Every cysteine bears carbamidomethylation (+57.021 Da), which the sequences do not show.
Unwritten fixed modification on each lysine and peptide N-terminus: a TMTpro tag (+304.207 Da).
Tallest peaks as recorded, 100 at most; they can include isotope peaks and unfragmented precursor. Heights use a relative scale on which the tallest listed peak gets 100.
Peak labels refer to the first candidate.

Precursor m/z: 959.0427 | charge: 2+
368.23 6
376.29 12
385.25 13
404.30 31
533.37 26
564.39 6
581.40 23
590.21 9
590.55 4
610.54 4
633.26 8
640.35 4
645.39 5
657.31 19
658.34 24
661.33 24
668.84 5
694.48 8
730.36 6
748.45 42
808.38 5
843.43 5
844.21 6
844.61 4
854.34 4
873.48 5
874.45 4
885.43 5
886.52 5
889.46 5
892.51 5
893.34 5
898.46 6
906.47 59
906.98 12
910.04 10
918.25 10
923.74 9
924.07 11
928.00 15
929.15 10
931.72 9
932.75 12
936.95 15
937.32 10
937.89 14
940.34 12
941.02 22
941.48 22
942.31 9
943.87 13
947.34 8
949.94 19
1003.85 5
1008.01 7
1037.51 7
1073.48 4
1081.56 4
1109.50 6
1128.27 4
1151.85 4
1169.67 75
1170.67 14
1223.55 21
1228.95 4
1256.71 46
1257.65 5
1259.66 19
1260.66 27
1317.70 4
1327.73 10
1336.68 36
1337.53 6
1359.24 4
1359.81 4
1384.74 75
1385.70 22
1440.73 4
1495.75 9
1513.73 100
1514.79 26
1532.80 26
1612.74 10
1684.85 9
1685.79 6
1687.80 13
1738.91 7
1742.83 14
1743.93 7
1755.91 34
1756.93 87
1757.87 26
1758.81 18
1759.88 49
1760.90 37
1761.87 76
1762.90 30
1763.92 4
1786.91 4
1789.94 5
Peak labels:
1513.73,y14
1384.74,y13
1169.67,y10
1256.71,y11
748.45,b5
1336.68,b10
404.30,b1
533.37,b2
1532.80,b12
661.33,b4
581.40,y5
1385.70,y13 iso1
1223.55,b9
949.94,parent-H2O 2+
1170.67,y10 iso1
1742.83,b14
385.25,y3
376.29,a1
1327.73,y12
1495.75,y14-H2O
590.21,b3
694.48,y6
1743.93,b14 iso1
368.23,y3-NH3
1337.53,b10 iso1
730.36,b5-H2O
564.39,y5-NH3
1109.50,b8
808.38,y7
1257.65,y11 iso1
1081.56,a8
Leading candidate: VEGASPTYNLPVPLR [99%]
Mods: only the fixed ones
Elemental formula: C81[13C]7H142N20[15N]2O25
Monoisotopic mass: 1916.0692 Da
Precursor mass error: +0.9 ppm
Intensity explained: 43%
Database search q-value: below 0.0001
Neutral mass: 1916.071 Da
Stretches of unproven order: P6-Y8, P11-V12, P13-L14

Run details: The sample derives from Streptomyces formicae. Experimental condition: material: whole-cell biomass; medium: SFM agar; time: 5 days growth. The proteins underwent trypsin digestion. Which instrument and fragmentation? Orbitrap Eclipse and CID. Low-resolution MS/MS; allow 0.5 m/z on fragment masses.